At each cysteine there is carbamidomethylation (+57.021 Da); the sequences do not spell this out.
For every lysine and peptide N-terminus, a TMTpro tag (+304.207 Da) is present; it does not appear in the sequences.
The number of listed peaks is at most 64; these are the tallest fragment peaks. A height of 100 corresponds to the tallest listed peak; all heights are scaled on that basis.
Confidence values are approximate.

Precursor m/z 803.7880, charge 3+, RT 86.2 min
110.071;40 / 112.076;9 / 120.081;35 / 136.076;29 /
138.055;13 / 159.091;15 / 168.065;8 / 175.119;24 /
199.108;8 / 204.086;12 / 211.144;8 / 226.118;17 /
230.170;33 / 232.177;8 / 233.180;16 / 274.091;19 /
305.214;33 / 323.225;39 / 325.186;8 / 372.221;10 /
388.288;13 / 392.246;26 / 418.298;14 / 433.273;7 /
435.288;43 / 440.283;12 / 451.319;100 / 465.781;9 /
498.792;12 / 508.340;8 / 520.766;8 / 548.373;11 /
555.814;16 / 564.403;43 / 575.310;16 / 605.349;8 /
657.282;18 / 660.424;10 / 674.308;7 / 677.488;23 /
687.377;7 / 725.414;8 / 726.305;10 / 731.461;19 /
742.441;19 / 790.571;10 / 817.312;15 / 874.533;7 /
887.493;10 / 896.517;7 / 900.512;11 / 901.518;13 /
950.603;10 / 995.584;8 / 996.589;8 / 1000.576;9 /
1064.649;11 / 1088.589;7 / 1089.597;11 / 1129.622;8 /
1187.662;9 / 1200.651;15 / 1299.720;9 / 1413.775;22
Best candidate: ILEAHQNVAQ(+0.98)LSLAEAQLR (prob. 0.90)
Chemical formula: C99[13C]7H178N28[15N]2O33
Theoretical neutral mass: 2408.3348 Da
Precursor error: +3.1 ppm
Share of listed intensity explained: 24%
Backbone bonds with an ion: 11 of 18
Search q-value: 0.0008
Protein match: Fermitin family homolog 3 (FERMT3, Q86UX7)
Residues: 524-542
Peak identities: 110.071 = imm H, 175.119 = y1, 305.214 = whole tag, 418.298 = b1, 498.792 = b6 2+, 555.814 = b7 2+, 605.349 = b8 2+, 660.424 = b3, 687.377 = y6, 731.461 = b4, 887.493 = y8, 1000.576 = y9, 1129.622 = y10, 1200.651 = y11, 1299.720 = y12, 1413.775 = y13

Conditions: Species sampled: Homo sapiens. Peptides were produced with trypsin as the protease. Note that the data were acquired on Orbitrap Exploris 480 with HCD fragmentation.